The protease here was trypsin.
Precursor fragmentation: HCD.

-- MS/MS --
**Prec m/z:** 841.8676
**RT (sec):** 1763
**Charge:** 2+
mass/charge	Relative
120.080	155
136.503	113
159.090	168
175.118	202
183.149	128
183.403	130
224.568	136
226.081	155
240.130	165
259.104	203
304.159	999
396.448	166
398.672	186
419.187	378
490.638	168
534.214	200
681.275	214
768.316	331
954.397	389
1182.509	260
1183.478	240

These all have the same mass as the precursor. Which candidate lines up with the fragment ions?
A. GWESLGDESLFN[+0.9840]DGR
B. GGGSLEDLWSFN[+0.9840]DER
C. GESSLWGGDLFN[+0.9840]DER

The answer is B, GGGSLEDLWSFN[+0.9840]DER.

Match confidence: firm, 99%
Identified fragments:
175.118,y1
304.159,y2
419.187,y3
534.214,y4
681.275,y5
768.316,y6
954.397,y7
1182.509,y9
259.104,b4
120.080,imm F
159.090,imm W